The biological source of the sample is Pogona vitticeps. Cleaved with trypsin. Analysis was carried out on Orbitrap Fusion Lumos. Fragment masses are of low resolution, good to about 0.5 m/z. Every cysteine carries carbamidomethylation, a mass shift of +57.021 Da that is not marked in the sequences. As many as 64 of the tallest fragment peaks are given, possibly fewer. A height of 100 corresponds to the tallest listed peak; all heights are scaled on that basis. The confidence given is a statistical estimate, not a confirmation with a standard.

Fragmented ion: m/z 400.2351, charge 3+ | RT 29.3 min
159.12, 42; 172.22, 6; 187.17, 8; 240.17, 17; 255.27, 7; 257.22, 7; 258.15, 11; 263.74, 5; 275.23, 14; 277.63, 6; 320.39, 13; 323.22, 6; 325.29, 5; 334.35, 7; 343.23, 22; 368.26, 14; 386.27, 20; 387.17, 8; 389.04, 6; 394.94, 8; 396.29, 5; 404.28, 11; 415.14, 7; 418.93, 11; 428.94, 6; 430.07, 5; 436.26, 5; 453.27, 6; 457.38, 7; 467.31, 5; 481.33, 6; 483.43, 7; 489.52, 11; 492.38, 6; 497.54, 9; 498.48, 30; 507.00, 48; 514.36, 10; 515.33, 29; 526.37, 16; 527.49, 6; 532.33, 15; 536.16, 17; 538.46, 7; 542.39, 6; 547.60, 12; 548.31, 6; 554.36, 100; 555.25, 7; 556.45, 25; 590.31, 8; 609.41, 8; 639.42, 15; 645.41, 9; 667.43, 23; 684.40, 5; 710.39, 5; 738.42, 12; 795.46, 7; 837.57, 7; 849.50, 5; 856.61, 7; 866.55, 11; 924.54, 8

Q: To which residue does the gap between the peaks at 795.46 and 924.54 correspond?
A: The spacing of 129.08 matches glutamate (E), whose residue mass is 129.04.

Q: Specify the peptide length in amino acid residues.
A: The peptide has 10 residues.

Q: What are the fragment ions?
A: y2 +KK = 275.23 | y3 +E = 404.28 | y4 +Q = 532.33 | y5 +L = 645.41 | y5²⁺ = 323.22 | y7 +PN = 856.61 | y7²⁺ = 428.94 | y8²⁺ +R = 507.00 | y9²⁺ +V = 556.45 | b2 +SV = 187.17 | b3 +R = 343.23 | b3²⁺ = 172.22 | b5 +PN = 554.36 | b5²⁺ = 277.63 | b6 +L = 667.43 | b6²⁺ = 334.35 | b7 +Q = 795.46 | b8 +E = 924.54 | y2-H2O = 257.22 | y3-H2O = 386.27 | y4-H2O = 514.36 | y4-NH3 = 515.33 | a2 = 159.12 | b5 iso1 = 555.25

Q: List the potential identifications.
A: SVRPNLQEKK (confidence 0.99)